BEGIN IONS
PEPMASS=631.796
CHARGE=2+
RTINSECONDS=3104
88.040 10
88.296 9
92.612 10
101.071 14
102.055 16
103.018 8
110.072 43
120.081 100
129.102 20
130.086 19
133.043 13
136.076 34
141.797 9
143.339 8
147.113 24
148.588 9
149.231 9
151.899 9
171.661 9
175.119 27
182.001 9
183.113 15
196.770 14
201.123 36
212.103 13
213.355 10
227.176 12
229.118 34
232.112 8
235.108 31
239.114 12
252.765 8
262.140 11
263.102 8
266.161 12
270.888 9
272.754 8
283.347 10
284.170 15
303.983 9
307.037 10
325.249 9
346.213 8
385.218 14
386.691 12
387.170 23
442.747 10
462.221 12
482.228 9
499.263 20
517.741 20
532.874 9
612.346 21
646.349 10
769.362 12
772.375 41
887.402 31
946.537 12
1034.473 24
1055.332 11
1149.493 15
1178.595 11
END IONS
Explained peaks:
  147.113 y1 +K
  284.170 y2 +H
  385.218 y3 +T
  499.263 y4 +N
  612.346 y5 +L
  772.375 y6 +C[Carbamidomethyl]
  386.691 y6++
  887.402 y7 +D
  1034.473 y8 +F
  517.741 y8++
  1149.493 y9 +D
  229.118 b2 +ID
  129.102 y1-H2O
  130.086 y1-NH3
  266.161 y2-H2O
  482.228 y4-NH3
  201.123 a2
  235.108 int. DF-CO
  239.114 int. TH
  263.102 int. DF
  88.040 imm(D)
  110.072 imm(H)
  120.081 imm(F)
  133.043 imm(C(cam))
Candidate peptides:
* IDFDC[Carbamidomethyl]LNTHK (0.99)
Formula: C54H83N15O18S
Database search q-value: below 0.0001
Source protein: Dehydrogenase/reductase (SDR family) member 13b.1 (LOC127362367, A0A8C4E8Y3)
Order not fixed by the main ion series: none

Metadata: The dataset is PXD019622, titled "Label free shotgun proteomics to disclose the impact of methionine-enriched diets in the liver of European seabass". The analysed material came from Dicentrarchus labrax. Conditions of this sample: material: liver; time: 85 days of feeding. Digest: trypsin. Source instrument: Q Exactive.